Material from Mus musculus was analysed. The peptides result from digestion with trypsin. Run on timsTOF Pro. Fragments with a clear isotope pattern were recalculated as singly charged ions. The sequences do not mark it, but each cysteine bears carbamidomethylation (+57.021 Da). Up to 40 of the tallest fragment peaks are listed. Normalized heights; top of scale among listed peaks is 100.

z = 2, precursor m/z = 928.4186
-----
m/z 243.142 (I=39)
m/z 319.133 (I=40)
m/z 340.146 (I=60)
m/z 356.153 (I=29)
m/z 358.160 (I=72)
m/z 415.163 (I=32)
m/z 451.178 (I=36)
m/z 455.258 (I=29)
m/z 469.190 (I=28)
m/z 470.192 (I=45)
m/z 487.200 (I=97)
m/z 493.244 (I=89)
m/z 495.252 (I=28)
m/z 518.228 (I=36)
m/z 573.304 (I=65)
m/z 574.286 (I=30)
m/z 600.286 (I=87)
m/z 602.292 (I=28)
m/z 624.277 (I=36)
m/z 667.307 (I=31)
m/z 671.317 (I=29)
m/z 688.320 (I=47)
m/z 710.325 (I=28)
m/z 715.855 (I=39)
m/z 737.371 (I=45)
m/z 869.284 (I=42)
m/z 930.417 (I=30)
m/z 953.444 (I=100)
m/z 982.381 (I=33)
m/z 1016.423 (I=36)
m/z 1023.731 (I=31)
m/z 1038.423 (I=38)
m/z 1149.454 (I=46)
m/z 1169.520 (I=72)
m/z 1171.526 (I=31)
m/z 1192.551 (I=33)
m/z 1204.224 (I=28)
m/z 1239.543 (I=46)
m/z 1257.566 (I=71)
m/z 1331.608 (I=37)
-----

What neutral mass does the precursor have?
The calculation (m/z − 1.00728) × 2 returns 1854.823 Da.

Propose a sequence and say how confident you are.
EIDELSSETDLMM[Oxidation]AQK
Posterior probability: 98%

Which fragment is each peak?
340.146: b3-H2O+; 358.160: b3+; 469.190: b4-H2O+; 487.200: b4+; 493.244: y4+; 600.286: b5+; 624.277: y5+; 737.371: y6+; 953.444: y8+; 1169.520: y10+; 1192.551: y11-CH4SO+

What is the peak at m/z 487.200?
The ion observed at m/z 487.200 is b4+. It represents the first 4 residues (EIDE), charge 1+.

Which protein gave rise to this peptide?
Tektin-4 (Tekt4, Q149S1), residues 120 to 135.

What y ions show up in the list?
y4, y5, y6, y8 and y10.